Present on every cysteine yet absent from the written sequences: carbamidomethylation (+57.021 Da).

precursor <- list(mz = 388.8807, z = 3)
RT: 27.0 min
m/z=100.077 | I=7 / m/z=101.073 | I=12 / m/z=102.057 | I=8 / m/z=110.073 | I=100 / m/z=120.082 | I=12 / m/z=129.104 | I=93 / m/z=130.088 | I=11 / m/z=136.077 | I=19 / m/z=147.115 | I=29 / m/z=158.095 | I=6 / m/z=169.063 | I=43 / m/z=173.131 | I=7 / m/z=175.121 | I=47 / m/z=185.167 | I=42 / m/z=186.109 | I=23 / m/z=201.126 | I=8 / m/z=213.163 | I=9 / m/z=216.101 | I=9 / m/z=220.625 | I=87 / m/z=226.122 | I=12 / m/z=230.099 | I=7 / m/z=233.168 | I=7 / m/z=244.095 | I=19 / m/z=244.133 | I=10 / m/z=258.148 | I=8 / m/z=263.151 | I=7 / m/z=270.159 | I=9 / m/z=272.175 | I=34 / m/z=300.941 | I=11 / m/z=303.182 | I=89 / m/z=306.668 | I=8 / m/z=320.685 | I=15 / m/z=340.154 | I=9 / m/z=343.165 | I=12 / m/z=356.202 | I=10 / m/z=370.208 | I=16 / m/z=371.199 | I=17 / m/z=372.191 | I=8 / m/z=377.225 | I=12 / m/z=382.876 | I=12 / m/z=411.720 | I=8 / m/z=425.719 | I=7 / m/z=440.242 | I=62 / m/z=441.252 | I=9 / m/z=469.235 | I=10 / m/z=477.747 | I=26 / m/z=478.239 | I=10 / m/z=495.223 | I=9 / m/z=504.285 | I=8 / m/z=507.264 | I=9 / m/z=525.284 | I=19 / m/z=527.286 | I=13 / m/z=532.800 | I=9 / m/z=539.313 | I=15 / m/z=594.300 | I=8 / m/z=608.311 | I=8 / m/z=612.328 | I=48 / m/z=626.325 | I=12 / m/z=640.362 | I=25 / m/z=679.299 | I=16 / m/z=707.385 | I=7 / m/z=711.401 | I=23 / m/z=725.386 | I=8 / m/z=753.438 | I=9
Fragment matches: {"immonium H": 110.073, "y3": 303.182, "y4++": 220.625, "y4": 440.242, "y1": 175.121, "b2": 169.063, "y6": 640.362, "y5": 539.313, "y6++": 320.685, "precursor-H2O+++": 382.876, "y7++": 377.225, "b6": 626.325, "int. DK": 244.133, "y5++": 270.159, "y7": 753.438, "b5-H2O": 507.264, "int. TV": 201.126, "b6-H2O": 608.311, "b7": 725.386, "int. TV-CO": 173.131, "b7-H2O": 707.385, "y1-NH3": 158.095}
Sequences that fit:
1) AN[Ammonia-loss]DKITVHGAR (75%)
2) another sequence or form (25%)
Precursor neutral mass: 1163.620 Da

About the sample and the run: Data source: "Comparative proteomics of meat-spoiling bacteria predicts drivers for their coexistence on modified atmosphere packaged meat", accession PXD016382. Recorded for this sample: material: bacterial cells; medium: meat simulation medium; time: exponential growth phase. Protease: trypsin. Run on Q Exactive HF-X, fragmented with HCD.